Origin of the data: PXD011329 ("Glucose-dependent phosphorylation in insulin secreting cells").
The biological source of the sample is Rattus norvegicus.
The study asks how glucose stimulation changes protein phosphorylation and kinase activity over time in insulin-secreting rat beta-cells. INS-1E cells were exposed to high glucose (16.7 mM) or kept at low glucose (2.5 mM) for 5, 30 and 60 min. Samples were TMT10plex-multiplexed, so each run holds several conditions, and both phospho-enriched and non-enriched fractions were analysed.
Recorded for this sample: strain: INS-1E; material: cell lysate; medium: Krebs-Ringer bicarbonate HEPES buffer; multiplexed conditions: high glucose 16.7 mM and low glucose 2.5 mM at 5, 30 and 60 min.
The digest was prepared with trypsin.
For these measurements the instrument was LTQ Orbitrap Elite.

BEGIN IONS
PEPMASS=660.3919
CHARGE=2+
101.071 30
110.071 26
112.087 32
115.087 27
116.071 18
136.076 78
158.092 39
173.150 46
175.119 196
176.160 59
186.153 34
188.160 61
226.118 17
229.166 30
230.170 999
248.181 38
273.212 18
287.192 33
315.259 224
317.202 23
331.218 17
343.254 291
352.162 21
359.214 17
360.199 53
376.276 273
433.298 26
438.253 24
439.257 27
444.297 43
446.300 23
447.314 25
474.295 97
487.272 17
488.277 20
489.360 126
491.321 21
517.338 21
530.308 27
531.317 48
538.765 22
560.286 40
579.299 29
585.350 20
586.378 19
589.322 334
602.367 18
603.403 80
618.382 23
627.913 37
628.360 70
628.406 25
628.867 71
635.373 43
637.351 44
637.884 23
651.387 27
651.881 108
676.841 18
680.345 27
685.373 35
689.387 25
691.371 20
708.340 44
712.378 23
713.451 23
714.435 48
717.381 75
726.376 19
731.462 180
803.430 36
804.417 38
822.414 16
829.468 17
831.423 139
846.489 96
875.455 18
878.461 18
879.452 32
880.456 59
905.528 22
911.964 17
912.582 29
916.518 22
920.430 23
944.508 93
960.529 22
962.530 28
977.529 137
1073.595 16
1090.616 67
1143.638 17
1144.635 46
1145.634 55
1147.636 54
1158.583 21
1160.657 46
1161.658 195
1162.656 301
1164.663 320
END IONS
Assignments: y1 +K(+229.16) = 376.276, y2 +L = 489.360, y3 +N = 603.403, y4 +Q = 731.462, y5 +D = 846.489, y6 +M = 977.529, b1 +(+229.16)-L = 343.254, b2 +M = 474.295, b3 +D = 589.322, b4 +Q = 717.381, b5 +N = 831.423, b6 +L = 944.508, y3-17 = 586.378, y4-18 = 713.451, y4-17 = 714.435, y5-17 = 829.468, a1 = 315.259, a2 = 446.300, a4 = 689.387, a5 = 803.430, a6 = 916.518, precursor-18^2 = 651.387, precursor-17^2 = 651.881, immonium Q = 101.071, intact tag = 230.170
Matches:
- (+229.16)-LMDQNLK(+229.16): confident
PTMs: a TMT 6/10/11-plex tag on the N-terminus and a TMT 6/10/11-plex tag on K7 | Precursor error: +0.6 ppm | Backbone bonds with an ion: 6 of 6 | Species: Rattus norvegicus | Neutral mass: 1318.769 Da | Residues whose order the peaks leave open: none